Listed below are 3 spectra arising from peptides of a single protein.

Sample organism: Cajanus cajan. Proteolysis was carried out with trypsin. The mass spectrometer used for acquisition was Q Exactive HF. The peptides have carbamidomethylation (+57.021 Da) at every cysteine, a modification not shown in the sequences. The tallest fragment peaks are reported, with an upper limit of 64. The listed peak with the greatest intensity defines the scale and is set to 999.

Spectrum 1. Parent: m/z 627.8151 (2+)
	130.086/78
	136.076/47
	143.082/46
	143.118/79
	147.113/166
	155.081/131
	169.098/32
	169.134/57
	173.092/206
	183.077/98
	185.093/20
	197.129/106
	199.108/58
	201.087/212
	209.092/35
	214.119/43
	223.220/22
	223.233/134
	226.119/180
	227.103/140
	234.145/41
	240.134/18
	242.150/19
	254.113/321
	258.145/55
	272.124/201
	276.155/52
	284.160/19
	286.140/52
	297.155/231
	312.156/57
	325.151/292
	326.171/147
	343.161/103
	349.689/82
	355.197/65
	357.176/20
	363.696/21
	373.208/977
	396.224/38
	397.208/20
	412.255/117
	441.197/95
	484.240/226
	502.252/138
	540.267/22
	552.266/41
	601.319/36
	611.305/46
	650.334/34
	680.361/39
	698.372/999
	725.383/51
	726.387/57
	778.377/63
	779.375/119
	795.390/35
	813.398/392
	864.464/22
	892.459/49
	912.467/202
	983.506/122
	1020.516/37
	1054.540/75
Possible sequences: {"EAAAVDPVEPEK": "99%"}
Fragment ions: [(698.372, "y6"), (373.208, "y3"), (813.398, "y7"), (254.113, "b3-H2O"), (325.151, "b4-H2O"), (484.240, "y4-H2O"), (201.087, "b2"), (173.092, "a2"), (912.467, "y8"), (272.124, "b3"), (147.113, "y1"), (326.171, "int PVE"), (227.103, "int EP"), (502.252, "y4"), (983.506, "y9"), (197.129, "int PV"), (343.161, "b4"), (183.077, "b2-H2O"), (441.197, "int DPVE"), (349.689, "y6^2"), (130.086, "y1-NH3"), (1054.540, "y10"), (355.197, "y3-H2O"), (199.108, "int EP-CO"), (312.156, "int VDP"), (169.134, "int PV-CO"), (258.145, "y2-H2O"), (276.155, "y2"), (286.140, "int AVD"), (143.082, "int AA"), (214.119, "int AAA"), (552.266, "int PVEPE"), (680.361, "y6-H2O"), (601.319, "y5"), (795.390, "y7-H2O"), (209.092, "int EP-H2O"), (357.176, "int AAVD"), (242.150, "int AAV")]

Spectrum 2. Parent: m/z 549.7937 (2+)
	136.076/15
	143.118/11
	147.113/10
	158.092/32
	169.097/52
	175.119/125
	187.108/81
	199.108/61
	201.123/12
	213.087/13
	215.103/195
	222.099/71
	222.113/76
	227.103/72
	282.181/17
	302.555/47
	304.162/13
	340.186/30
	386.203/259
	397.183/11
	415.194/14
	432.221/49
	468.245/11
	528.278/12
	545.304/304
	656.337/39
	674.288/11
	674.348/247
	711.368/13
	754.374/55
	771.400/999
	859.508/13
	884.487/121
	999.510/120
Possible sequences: {"VDLPELQER": "99%"}
Fragment ions: [(771.400, "y6"), (545.304, "y4"), (386.203, "y6^2"), (674.348, "y5"), (215.103, "b2"), (175.119, "y1"), (884.487, "y7"), (999.510, "y8"), (187.108, "a2"), (227.103, "int PE"), (199.108, "int PE-CO"), (754.374, "y6-NH3"), (432.221, "y3"), (656.337, "y5-H2O"), (158.092, "y1-NH3"), (340.186, "int LPE"), (415.194, "y3-NH3"), (304.162, "y2"), (528.278, "y4-NH3"), (468.245, "int PELQ")]

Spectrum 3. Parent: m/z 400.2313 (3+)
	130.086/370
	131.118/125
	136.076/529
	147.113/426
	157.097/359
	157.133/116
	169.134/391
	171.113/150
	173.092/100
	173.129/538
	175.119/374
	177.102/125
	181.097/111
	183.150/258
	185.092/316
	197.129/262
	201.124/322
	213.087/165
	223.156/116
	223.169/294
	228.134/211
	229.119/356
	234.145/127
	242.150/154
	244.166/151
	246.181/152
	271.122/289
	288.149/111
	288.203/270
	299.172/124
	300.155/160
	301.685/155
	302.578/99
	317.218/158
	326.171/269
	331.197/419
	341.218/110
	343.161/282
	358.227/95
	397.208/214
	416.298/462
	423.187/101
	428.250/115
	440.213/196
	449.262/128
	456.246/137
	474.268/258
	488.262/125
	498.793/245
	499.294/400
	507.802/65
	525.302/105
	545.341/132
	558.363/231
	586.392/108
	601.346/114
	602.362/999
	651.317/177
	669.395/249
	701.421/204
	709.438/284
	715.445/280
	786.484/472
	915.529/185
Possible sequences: {"SPVEALGEIRK": "99%"}
Fragment ions: [(602.362, "y5"), (786.484, "y7"), (416.298, "y3"), (147.113, "y1"), (130.086, "y1-NH3"), (157.097, "a2"), (185.092, "b2"), (715.445, "y6"), (326.171, "int PVE"), (498.793, "y9-H2O^2"), (397.208, "int PVEA"), (915.529, "y8"), (300.155, "int VEA"), (301.685, "y5^2"), (242.150, "int ALG"), (545.341, "y4"), (449.262, "y8-H2O^2"), (358.227, "y6^2"), (507.802, "y9^2")]

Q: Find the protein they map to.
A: hydroxyacylglutathione hydrolase (KK1_005352, A0A151U099).

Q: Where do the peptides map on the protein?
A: EAAAVDPVEPEK (24-35), VDLPELQER (190-198), SPVEALGEIRK (203-213).

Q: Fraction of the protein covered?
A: Coverage: 32 of 220 residues, 15%.